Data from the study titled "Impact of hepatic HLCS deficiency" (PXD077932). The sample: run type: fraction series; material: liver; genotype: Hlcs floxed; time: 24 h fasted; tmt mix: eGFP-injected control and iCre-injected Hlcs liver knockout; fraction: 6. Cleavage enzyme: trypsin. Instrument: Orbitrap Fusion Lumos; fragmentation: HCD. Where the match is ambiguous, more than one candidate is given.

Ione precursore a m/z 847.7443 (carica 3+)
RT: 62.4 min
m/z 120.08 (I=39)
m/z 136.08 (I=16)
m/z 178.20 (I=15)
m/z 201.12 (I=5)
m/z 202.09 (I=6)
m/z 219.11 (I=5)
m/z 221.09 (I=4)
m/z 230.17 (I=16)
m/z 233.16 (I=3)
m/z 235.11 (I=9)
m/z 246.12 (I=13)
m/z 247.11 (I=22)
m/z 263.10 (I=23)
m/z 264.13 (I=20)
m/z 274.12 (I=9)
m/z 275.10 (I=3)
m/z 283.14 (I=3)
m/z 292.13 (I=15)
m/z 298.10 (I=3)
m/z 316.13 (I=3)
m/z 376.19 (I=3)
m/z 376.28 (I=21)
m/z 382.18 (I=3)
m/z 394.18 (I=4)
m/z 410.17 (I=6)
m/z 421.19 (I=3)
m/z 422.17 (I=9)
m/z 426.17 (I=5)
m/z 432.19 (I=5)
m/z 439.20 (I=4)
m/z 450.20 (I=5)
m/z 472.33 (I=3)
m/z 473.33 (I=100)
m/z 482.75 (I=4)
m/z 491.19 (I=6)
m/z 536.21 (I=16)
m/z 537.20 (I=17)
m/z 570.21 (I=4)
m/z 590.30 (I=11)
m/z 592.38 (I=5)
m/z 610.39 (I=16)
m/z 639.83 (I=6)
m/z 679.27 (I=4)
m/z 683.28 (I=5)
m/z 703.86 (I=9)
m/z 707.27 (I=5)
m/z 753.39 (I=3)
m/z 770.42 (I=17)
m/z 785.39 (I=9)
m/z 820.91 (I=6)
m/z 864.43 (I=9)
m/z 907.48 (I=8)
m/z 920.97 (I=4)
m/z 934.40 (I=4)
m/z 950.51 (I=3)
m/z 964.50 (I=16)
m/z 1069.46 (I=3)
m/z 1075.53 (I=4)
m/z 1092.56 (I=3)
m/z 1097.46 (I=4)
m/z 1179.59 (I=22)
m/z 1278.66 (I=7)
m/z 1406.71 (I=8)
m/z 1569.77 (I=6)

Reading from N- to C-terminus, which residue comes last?
Lysine, i.e. K.

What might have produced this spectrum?
QYFDFLSAYGAVSQGHC[Carbamidomethyl]HPK[TMT6plex]
Reliability: near certain

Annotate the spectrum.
[(473.33, "y2+"), (120.08, "imm F"), (263.10, "int FD"), (1179.59, "y8+"), (376.28, "y1+"), (264.13, "a2+"), (537.20, "b4-NH3+"), (770.42, "y4+"), (964.50, "y6+"), (536.21, "b4-H2O+"), (230.17, "intact tag"), (136.08, "imm Y"), (610.39, "y3+"), (292.13, "b2+"), (590.30, "y8++"), (785.39, "y12++"), (864.43, "y14++"), (274.12, "b2-H2O+"), (703.86, "y11++"), (235.11, "int AY"), (422.17, "b3-NH3+"), (1406.71, "y11+"), (907.48, "y5+"), (1278.66, "y9+"), (410.17, "int FDF"), (1569.77, "y12+"), (639.83, "y9++"), (820.91, "y13++"), (201.12, "int LS"), (592.38, "y3-H2O+"), (683.28, "b5-H2O+"), (426.17, "int YFD"), (482.75, "y6++"), (439.20, "b3+"), (1075.53, "y7-NH3+"), (920.97, "y15++"), (221.09, "int YG"), (421.19, "b3-H2O+"), (376.19, "int DFL"), (275.10, "b2-NH3+"), (1092.56, "y7+"), (753.39, "y4-NH3+"), (298.10, "int HC[Carbamidomethyl]")]